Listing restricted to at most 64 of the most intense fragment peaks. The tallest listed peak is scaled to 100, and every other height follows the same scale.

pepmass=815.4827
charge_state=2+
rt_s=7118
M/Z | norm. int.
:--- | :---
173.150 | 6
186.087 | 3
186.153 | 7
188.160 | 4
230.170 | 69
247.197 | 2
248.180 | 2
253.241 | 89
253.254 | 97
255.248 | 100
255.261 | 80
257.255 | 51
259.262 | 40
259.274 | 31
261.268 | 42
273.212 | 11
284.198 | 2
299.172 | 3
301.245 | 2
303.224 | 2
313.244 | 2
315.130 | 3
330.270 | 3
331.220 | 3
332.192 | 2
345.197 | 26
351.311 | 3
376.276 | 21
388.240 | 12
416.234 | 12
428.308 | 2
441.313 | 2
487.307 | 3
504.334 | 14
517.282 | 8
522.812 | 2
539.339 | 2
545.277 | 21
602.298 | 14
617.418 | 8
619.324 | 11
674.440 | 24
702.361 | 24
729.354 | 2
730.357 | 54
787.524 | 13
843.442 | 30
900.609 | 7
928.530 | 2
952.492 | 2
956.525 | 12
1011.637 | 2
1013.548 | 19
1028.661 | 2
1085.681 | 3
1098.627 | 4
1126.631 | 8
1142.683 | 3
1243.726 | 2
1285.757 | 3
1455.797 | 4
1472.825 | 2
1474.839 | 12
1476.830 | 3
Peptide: [TMT6plex]-DAEGQLLGLQK[TMT6plex] (high, 99%)
Molecular formula: C66[13C]8H126N16[15N]2O22
Calculated mass: 1628.9503 Da
Intensity explained: 40%
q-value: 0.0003
Precursor neutral mass: 1628.951 Da
Residues the ladder does not order: none
Fragment ions: 230.170 intact tag; 284.198 int. LLG; 299.172 int. GQL; 315.130 int. EGQ; 345.197 b(1); 376.276 y(1); 388.240 a(2); 416.234 b(2); 487.307 y(2)-NH3; 504.334 y(2); 517.282 a(3); 545.277 b(3); 602.298 b(4); 617.418 y(3); 674.440 y(4); 702.361 a(5); 730.357 b(5); 787.524 y(5); 843.442 b(6); 900.609 y(6); 928.530 a(7); 956.525 b(7); 1011.637 y(7)-NH3; 1013.548 b(8); 1028.661 y(7); 1085.681 y(8); 1126.631 b(9); 1285.757 y(10)

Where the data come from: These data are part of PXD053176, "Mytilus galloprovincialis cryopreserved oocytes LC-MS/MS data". Organism: Mytilus galloprovincialis. Experimental condition: material: oocytes; multiplexed conditions: seawater control, DMSO 1.5 M, ethylene glycol 1.5 M, each cryoprotectant with flash freezing or monitored slow freezing; fraction: 4. Proteolysis: trypsin. MS/MS acquired on LTQ Orbitrap Elite.